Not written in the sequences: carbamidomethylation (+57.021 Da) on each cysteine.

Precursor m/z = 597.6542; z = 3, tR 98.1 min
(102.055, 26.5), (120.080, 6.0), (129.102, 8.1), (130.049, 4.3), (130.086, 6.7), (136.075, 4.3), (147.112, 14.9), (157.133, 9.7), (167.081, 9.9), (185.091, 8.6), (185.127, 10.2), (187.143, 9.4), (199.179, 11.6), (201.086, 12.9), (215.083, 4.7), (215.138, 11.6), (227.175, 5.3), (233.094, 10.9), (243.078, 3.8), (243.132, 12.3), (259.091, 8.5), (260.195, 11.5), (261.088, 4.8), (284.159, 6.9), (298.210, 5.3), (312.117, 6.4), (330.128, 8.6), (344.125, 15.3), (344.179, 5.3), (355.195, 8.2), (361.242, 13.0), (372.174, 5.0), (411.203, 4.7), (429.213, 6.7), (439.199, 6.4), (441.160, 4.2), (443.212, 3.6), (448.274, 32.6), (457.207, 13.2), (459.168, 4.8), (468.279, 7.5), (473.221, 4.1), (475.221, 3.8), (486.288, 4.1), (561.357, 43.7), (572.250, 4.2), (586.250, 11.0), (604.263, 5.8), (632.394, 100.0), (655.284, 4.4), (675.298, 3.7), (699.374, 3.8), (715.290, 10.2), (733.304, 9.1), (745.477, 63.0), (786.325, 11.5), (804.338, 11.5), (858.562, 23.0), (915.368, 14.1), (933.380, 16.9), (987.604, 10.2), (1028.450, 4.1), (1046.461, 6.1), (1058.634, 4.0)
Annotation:
102.055 a1
129.102 y1-H2O
130.086 y1-NH3
147.112 y1
157.133 int. LA-CO
185.127 int. LA
187.143 int. TL-CO
199.179 int. LL-CO
201.086 int. EA
215.138 int. TL
227.175 int. LL
233.094 a2
243.078 b2-H2O
243.132 int. LE
259.091 int. EE
260.195 y2
261.088 b2
298.210 int. LLA
312.117 int. EEA-H2O
330.128 int. EEA
344.125 b3-H2O
344.179 int. TLE
361.242 y3
372.174 int. LEE
443.212 int. LEEA
448.274 y4
457.207 b4-H2O
459.168 int. EEAE
473.221 int. TLEE
475.221 b4
561.357 y5
586.250 b5-H2O
604.263 b5
632.394 y6
715.290 b6-H2O
733.304 b6
745.477 y7
786.325 b7-H2O
804.338 b7
858.562 y8
915.368 b8-H2O
933.380 b8
987.604 y9
1028.450 b9-H2O
1046.461 b9
1058.634 y10
Likeliest peptide: EMTLEEAELLALSTLK, 99%
Mods: none; Elemental formula: C78H135N17O28S; Calculated mass: 1789.9383 Da; Precursor mass error: +1.4 ppm; Explained intensity: 86%; Backbone bonds with an ion: 13 of 15; Precursor neutral mass: 1789.941 Da; Order not shown by the fragments: E1-M2, T3-L4

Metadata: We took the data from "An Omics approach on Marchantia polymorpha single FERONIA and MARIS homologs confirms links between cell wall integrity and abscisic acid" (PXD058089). This one is from Marchantia polymorpha. The sample: run type: fraction series; material: thallus with rhizoids; pooled conditions: Tak-1, Tak-2, Mpfer-1, Mpmri-1; extract: strong cation exchange fractionation; fraction: SCX fraction 8. enzyme=trypsin. Acquisition details: instrument Q Exactive Plus, fragmentation HCD.